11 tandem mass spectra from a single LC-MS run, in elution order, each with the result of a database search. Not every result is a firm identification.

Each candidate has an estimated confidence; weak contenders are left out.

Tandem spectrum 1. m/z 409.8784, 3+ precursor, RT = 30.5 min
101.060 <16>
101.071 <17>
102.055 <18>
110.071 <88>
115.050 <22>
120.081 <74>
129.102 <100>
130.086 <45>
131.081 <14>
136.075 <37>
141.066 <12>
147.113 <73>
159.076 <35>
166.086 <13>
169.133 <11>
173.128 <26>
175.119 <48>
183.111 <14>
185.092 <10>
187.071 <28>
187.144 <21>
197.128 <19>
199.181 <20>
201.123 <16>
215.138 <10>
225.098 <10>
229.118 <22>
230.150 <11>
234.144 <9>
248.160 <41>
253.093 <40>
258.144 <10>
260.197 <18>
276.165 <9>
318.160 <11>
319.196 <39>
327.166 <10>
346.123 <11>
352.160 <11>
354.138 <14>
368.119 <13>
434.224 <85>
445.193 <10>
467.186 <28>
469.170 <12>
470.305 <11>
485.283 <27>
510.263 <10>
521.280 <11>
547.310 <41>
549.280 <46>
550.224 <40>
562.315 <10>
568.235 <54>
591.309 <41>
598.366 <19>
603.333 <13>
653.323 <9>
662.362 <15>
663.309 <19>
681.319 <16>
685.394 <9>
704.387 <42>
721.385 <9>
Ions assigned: y1 +K at 147.113; y2 +T at 248.160; y3 +A at 319.196; y4 +D at 434.224; y5 +I at 547.310; b3 +VDH at 352.160; b4 +D at 467.186; b5 +T at 568.235; b6 +I at 681.319; y1-H2O at 129.102; y1-NH3 at 130.086; y2-H2O at 230.150; b5-H2O at 550.224; b6-H2O at 663.309; a6 at 653.323; HDT internal at 354.138; DHD internal at 368.119; DHDT internal at 469.170; immonium H at 110.071
Leading candidate: VDHDTIIDATK (secure)
Modified residues: none
Error: -0.7 ppm
Precursor neutral mass: 1226.613 Da

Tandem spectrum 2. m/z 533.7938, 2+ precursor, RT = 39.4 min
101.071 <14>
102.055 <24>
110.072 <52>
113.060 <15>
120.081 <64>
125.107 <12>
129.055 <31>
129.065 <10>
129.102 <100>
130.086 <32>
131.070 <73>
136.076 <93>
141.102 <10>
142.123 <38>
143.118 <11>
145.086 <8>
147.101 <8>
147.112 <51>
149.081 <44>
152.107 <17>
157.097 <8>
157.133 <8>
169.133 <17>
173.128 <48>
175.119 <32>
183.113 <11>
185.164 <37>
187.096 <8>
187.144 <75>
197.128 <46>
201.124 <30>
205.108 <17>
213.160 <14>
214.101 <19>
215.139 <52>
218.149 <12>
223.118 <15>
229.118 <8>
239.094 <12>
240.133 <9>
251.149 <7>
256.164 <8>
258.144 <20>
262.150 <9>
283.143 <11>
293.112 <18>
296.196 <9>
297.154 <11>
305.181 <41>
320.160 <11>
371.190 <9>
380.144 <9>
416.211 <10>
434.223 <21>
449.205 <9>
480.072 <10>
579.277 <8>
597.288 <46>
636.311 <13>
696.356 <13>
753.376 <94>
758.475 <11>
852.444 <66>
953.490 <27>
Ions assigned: y1 +K at 147.112; y2 +A at 218.149; y3 +S at 305.181; y4 +E at 434.223; y5 +Y at 597.288; y6 +V at 696.356; y7 +G at 753.376; y8 +V at 852.444; y9 +T at 953.490; b2 +LT at 215.139; y1-H2O at 129.102; y1-NH3 at 130.086; y2-NH3 at 201.124; y4-H2O at 416.211; y5-H2O at 579.277; b2-H2O at 197.128; b3-H2O at 296.196; a2 at 187.144; VG internal at 157.097; TVG-H2O internal at 240.133; VGV internal at 256.164; TVG internal at 258.144; YE internal at 293.112; GVY internal at 320.160; YES internal at 380.144; GVYE internal at 449.205; immonium E at 102.055; immonium Y at 136.076
Leading candidate: LTVGVYESAK (secure)
Modified residues: none
Error: +2.3 ppm
Precursor neutral mass: 1065.573 Da

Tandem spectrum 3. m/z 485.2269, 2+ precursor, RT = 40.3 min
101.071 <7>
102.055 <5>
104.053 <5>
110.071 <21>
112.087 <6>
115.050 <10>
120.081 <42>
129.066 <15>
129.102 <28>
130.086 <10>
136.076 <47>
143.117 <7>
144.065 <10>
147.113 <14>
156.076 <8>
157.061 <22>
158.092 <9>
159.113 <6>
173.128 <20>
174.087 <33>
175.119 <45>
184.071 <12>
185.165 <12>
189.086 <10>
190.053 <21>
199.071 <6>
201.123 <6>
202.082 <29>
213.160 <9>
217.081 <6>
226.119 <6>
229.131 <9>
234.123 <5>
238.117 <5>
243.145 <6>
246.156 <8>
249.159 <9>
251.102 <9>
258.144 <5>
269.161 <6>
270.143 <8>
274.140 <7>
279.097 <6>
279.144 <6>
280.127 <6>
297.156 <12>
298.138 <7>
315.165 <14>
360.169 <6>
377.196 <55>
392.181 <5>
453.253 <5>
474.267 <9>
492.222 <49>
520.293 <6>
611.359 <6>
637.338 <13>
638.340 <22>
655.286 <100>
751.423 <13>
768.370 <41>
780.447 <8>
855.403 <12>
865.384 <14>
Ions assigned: y1 +R at 175.119; y2 +A at 246.156; y3 +M at 377.196; y4 +D at 492.222; y5 +Y at 655.286; y6 +L at 768.370; y7 +S at 855.403; b2 +NS at 202.082; b3 +L at 315.165; y1-NH3 at 158.092; y2-NH3 at 229.131; y3-NH3 at 360.169; b2-H2O at 184.071; b3-H2O at 297.156; b3-NH3 at 298.138; a2 at 174.087; SL-CO internal at 173.128; SL internal at 201.123; YD-CO internal at 251.102; YD internal at 279.097; LYD internal at 392.181; immonium M at 104.053; immonium R-NH3 at 112.087; immonium Y at 136.076
Leading candidate: NSLYDMAR (secure)
Modified residues: none
Error: +0.7 ppm
Precursor neutral mass: 968.439 Da

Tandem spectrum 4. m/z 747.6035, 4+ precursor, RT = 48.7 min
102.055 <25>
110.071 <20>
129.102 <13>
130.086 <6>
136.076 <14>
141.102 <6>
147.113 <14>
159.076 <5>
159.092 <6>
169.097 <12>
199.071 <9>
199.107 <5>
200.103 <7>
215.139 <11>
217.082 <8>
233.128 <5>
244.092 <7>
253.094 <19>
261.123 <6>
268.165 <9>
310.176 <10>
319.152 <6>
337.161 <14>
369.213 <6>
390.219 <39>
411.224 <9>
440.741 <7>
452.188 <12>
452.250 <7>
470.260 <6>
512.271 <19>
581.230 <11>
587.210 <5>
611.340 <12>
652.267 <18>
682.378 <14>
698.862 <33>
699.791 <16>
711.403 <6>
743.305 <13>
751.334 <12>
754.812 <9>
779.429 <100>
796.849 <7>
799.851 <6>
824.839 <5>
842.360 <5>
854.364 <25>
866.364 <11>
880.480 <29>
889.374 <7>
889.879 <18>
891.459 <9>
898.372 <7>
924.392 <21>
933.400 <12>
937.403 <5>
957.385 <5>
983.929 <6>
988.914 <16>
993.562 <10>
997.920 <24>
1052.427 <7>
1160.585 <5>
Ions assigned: none
Leading candidate: unassigned
Precursor neutral mass: 2986.385 Da

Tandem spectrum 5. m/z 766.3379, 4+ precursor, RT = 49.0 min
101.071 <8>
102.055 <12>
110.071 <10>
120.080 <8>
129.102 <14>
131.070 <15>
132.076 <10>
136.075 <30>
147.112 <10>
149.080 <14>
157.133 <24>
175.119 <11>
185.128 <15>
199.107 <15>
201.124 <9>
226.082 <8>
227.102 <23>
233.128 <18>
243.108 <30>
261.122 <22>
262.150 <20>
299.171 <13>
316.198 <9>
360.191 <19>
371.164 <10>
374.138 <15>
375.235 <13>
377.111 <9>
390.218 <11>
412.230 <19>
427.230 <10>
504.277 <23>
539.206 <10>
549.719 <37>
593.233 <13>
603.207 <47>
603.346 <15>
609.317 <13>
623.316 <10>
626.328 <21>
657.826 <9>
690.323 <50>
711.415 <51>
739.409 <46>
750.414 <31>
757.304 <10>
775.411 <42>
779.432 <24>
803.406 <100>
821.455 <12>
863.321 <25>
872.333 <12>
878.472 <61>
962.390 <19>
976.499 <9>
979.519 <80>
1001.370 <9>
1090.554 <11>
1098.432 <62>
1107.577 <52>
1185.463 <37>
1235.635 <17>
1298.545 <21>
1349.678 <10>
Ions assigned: y1 +K at 147.112; y3 +HQ at 412.230; y6 +DDD at 757.304; y7 +D at 872.333; y8 +E at 1001.370; y9 +P at 1098.432; y9++ at 549.719; y10 +S at 1185.463; y10++ at 593.233; y11 +L at 1298.545; b6 at 690.323; b7 +L at 803.406; y1-H2O at 129.102; b6-CH4SO at 626.328; b7-CH4SO at 739.409; a7 at 775.411; PYV internal at 360.191; PEM(+15.99) internal at 374.138; M(+15.99)ND internal at 377.111; PEM(+15.99)ND internal at 603.207; immonium Q at 101.071; immonium E at 102.055; immonium H at 110.071; immonium Y at 136.075
Leading candidate: RM(+15.99)LESGLPEM(+15.99)NDPYVLSPEDDDDHQK (probable)
Modified residues: oxidation on M2 and oxidation on M10
Error: -1.8 ppm
Precursor neutral mass: 3061.322 Da

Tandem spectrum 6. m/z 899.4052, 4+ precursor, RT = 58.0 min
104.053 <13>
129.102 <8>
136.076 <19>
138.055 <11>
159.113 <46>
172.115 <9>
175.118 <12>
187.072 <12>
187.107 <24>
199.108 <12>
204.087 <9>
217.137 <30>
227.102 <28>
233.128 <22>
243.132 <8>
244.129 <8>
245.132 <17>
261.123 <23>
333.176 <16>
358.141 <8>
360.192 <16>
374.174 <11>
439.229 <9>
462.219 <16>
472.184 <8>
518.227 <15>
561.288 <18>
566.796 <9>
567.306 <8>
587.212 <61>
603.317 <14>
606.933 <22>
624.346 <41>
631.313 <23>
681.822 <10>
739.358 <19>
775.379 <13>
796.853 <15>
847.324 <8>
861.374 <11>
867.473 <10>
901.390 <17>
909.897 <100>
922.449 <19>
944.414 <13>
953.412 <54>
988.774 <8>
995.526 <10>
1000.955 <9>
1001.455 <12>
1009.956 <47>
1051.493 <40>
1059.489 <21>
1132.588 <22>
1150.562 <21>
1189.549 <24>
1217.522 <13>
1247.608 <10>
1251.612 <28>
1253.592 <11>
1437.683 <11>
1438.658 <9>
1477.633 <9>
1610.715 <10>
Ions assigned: y1 +R at 175.118; y3 +TY at 439.229; y5 +GK at 624.346; y7 +KD at 867.473; y8 +Q at 995.526; y9 +H at 1132.588; y9++ at 566.796; y10 +D at 1247.608; y11++ +D at 681.822; y13++ +DD at 796.853; y14++ +E at 861.374; y15++ +P at 909.897; y15+++ at 606.933; y16++ +S at 953.412; y17++ +L at 1009.956; y18++ +V at 1059.489; y20++ +PY at 1189.549; y25+++ at 988.774; b2 +ML at 245.132; b3 +E at 374.174; b5 +SG at 518.227; b6 +L at 631.313; b11 at 1217.522; b13 +PY at 1477.633; y15-NH3++ at 901.390; y16-H2O++ at 944.414; y17-H2O++ at 1000.955; a2 at 217.137; a6 at 603.317; PE-CO internal at 199.108; PE internal at 227.102; PY-CO internal at 233.128; LE internal at 243.132; KD internal at 244.129; PY internal at 261.123; PEM internal at 358.141; PYV internal at 360.192; PEMN internal at 472.184; PEMND internal at 587.212; immonium M at 104.053; immonium Y at 136.076; y17-H2O++ isotope at 1001.455
Leading candidate: MLESGLPEMNDPYVLSPEDDDDHQKDGKTYR (secure)
Modified residues: none
Error: -0.3 ppm
Precursor neutral mass: 3593.592 Da

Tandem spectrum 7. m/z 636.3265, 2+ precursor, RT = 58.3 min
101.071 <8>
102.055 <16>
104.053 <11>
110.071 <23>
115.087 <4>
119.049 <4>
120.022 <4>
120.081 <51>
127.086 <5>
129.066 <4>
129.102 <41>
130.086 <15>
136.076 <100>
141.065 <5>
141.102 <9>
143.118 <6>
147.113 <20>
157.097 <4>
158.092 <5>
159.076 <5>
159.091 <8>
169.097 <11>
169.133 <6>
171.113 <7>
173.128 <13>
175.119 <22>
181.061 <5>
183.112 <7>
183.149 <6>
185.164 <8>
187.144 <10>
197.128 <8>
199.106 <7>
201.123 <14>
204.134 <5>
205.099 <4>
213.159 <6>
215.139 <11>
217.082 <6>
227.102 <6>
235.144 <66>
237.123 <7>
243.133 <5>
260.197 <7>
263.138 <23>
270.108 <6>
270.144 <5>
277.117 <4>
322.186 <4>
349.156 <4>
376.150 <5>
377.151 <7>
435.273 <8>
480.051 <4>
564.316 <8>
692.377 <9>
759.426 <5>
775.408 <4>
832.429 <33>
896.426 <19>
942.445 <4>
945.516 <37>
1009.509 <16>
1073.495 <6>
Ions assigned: y1 +R at 175.119; y2 +F at 322.186; y3 +L at 435.273; y4 +E at 564.316; y5 +Q at 692.377; y7 +GM(+15.99) at 896.426; y8 +L at 1009.509; b2 +YV at 263.138; y1-NH3 at 158.092; y6-CH4SO at 775.408; y7-CH4SO at 832.429; y8-CH4SO at 945.516; a2 at 235.144; LG-CO internal at 143.118; LG internal at 171.113; VL-CO internal at 185.164; VL internal at 213.159; EL-CO internal at 215.139; EL internal at 243.133; immonium Q at 101.071; immonium E at 102.055; immonium M at 104.053; immonium F at 120.081; immonium Y at 136.076
Leading candidate: YVLGM(+15.99)QELFR (secure)
Modified residues: oxidation on M5
Error: +0.4 ppm
Precursor neutral mass: 1270.638 Da

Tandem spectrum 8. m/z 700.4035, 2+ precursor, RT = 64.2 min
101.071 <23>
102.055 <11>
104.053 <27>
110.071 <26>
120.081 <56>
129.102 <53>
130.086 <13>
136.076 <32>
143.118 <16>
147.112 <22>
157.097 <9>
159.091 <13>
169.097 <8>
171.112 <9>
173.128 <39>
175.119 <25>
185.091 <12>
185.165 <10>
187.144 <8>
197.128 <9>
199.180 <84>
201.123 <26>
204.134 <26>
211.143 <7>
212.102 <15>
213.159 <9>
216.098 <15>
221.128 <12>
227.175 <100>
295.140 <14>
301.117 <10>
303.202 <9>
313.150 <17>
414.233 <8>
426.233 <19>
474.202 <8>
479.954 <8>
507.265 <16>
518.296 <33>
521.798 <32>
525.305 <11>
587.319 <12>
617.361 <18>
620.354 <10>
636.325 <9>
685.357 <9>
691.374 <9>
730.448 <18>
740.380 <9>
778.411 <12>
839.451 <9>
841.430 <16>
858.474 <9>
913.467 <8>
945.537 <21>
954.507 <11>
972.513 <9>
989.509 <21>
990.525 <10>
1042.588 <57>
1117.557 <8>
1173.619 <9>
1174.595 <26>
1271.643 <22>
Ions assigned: y1 +K at 147.112; y2 +G at 204.134; y3 +V at 303.202; y5 +SQ at 518.296; y6 +V at 617.361; y7 +L at 730.448; y9 +SQ at 945.537; y10 +P at 1042.588; y10++ at 521.798; y11 +M at 1173.619; y11++ at 587.319; b2 +LL at 227.175; y1-H2O at 129.102; y1-NH3 at 130.086; y4-NH3 at 414.233; a2 at 199.180; PSQ-H2O internal at 295.140; PSQ internal at 313.150; PSQL internal at 426.233; PSQLV internal at 525.305; immonium Q at 101.071; immonium M at 104.053
Leading candidate: LLMPSQLVSQVGK (secure)
Modified residues: none
Error: +1.4 ppm
Precursor neutral mass: 1398.792 Da

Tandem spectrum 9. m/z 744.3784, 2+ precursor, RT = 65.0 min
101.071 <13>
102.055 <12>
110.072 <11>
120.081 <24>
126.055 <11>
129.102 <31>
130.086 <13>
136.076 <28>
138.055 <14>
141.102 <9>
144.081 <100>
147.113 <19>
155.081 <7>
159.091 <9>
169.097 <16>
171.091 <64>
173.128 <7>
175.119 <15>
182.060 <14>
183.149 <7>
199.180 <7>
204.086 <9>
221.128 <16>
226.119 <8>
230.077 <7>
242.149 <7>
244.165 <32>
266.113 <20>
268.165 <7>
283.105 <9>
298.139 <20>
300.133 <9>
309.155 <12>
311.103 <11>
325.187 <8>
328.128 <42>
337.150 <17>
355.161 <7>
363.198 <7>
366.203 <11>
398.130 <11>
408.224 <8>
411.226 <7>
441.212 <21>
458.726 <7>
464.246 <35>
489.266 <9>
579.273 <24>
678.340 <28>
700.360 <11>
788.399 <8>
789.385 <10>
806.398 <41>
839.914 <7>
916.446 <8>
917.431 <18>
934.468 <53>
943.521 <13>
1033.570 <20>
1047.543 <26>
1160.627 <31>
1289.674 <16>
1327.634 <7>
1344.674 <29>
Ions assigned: none
Leading candidate: no confident match
Precursor neutral mass: 1486.742 Da

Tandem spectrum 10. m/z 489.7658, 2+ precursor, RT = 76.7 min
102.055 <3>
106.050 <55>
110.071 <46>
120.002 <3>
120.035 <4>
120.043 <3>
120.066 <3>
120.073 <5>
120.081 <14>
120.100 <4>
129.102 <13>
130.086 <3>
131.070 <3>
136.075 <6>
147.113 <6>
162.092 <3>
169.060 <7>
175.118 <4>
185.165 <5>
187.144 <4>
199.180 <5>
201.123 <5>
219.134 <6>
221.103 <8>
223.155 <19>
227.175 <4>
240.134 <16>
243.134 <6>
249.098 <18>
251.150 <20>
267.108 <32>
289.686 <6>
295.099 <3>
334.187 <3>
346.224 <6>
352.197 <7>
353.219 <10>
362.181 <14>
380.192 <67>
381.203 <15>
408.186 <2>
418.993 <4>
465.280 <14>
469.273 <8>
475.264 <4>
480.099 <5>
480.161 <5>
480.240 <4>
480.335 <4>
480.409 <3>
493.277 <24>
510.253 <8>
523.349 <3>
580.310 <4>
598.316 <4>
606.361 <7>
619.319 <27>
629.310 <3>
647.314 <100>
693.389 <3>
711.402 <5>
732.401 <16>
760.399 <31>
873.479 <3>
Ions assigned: y1 +S at 106.050; y2 +L at 219.134; y4 +HI at 469.273; y5 +E at 598.316; y6 +L at 711.402; b2 +(-17.03)-QG at 169.060; b5 +VLE at 510.253; b6 +H at 647.314; b7 +I at 760.399; b8 +L at 873.479; y2-H2O at 201.123; y5-H2O at 580.310; y6-H2O at 693.389; b6-H2O at 629.310; a3 at 240.134; a6 at 619.319; a7 at 732.401; IL-CO internal at 199.180; HI-CO internal at 223.155; IL internal at 227.175; LE internal at 243.134; EH-H2O internal at 249.098; HI internal at 251.150; EH internal at 267.108; LEH-H2O internal at 362.181; LEH internal at 380.192; LEHI internal at 493.277; immonium E at 102.055; immonium H at 110.071
Leading candidate: (-17.03)-QGVLEHILS (secure)
Modified residues: cyclisation to pyroglutamate on the N-terminus
Error: -1.2 ppm
Precursor neutral mass: 977.517 Da

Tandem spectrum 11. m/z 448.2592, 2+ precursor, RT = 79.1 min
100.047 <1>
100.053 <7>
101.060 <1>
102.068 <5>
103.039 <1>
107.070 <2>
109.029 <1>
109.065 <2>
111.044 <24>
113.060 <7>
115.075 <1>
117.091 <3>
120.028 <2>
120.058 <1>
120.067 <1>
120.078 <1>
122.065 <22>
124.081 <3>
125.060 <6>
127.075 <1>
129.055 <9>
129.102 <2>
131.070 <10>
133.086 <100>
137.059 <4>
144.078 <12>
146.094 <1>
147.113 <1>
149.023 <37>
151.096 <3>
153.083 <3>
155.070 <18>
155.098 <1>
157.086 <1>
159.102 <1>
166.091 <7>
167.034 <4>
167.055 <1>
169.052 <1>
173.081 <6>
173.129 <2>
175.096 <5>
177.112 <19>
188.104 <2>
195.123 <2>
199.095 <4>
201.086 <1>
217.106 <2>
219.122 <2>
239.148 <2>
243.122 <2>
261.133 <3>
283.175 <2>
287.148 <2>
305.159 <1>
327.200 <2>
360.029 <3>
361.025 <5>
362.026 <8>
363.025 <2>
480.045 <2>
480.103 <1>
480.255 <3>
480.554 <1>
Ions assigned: none
Leading candidate: unidentified
Precursor neutral mass: 894.504 Da

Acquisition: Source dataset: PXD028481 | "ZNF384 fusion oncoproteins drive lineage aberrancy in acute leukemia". The biological source of the sample is Homo sapiens. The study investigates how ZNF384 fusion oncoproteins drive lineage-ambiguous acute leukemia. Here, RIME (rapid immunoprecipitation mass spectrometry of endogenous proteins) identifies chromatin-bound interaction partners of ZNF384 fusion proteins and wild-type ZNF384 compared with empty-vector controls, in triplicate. The sample: extract: RIME chromatin immunoprecipitation. For digestion, trypsin was used. The spectra come from Q Exactive, and fragmentation was by HCD.